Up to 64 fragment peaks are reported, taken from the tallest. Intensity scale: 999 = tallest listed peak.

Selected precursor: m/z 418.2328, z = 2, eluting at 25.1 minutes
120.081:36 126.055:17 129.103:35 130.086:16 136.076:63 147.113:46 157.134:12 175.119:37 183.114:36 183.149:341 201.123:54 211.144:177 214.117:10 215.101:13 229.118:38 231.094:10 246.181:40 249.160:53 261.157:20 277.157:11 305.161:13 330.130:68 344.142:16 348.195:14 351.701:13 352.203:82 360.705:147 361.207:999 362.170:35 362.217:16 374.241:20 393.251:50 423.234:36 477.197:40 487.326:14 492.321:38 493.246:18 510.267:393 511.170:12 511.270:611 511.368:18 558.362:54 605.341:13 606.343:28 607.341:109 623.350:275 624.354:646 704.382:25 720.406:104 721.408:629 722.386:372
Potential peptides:
1. LDDVFVK (90%)
PTMs: none; Calculated mass: 834.4487 Da; Precursor mass error: +2.8 ppm; Backbone bonds with an ion: 5 of 6; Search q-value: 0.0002; Taxon: Cellulophaga lytica; Order not fixed by the main ion series: L1-D2
Marked peaks: {"y1": 147.113, "y2": 246.181, "y3": 393.251, "y4": 492.321, "y5": 607.341, "b2": 229.118, "b3": 344.142, "y1-H2O": 129.103, "y1-NH3": 130.086, "a2": 201.123, "Imm-F": 120.081}
Probable co-eluting peptide: IPLSTFR/2 at m/z 417.25, with y1 175.119, b2 211.144, y3 423.234, y4 510.267, y5 623.350, y6 720.406

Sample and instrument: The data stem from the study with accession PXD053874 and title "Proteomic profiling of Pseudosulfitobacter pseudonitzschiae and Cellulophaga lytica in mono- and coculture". The study's record names Cellulophaga lytica and Pseudosulfitobacter pseudonitzschiae. Sample conditions: material: cells from agar colonies; medium: RMAR agar (1.2% agar). Protease used: trypsin. Acquired on Orbitrap Exploris 480 with HCD.